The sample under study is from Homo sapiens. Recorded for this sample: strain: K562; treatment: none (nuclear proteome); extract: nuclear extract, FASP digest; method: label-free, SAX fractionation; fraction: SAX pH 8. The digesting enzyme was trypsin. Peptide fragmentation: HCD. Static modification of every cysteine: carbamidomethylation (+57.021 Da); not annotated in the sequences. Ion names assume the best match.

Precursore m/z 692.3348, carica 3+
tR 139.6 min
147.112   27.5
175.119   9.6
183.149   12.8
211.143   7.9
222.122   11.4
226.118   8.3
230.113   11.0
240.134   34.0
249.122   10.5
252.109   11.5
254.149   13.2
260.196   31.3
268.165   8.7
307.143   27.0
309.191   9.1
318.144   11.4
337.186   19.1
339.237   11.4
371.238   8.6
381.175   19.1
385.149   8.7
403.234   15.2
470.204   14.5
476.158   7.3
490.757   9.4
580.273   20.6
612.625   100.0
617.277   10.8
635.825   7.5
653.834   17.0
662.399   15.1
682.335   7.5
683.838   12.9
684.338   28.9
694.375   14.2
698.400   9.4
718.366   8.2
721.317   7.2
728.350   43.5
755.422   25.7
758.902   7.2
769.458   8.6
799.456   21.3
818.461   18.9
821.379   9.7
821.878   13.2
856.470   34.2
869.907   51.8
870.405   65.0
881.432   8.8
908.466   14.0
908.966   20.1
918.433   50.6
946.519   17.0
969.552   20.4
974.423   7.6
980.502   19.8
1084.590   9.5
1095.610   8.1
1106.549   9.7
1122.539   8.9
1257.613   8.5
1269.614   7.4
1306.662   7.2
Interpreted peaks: y15+++ (612.63); y14++ isotope (870.41); y14++ (869.91); y15++ (918.43); y11++ (728.35); b2+ (240.13); y1+ (147.11); y2+ (307.14); y14+++ (580.27); int(PPAD) (381.18); b3+ (337.19); y3+ (470.20); y13++ isotope (821.88); b2-H2O+ (222.12); y4+ (617.28); y13++ (821.38); a3+ (309.19); y7+ (974.42)
Interpretation: (-17.03)-QKPPADLRPDEEVFYCK [very strong, 99%]
Modified residues: cyclisation to pyroglutamate on the N-terminus
Molecular formula: C93H139N23O29S
Mass error: -0.2 ppm
Protein match: Bromodomain adjacent to zinc finger domain protein 1A (BAZ1A, Q9NRL2)
Order taken from the database: Q1-K2, A5-D6, L7-D10, E11-V13
Probably co-isolated: YGPLKPLPQTPHLEEDLK/3 at m/z 692.38, with y2+ (260.20); b3+ (318.14); b7+ (769.46); y8+ (980.50); b10+ (1095.61); y11+ (1306.66)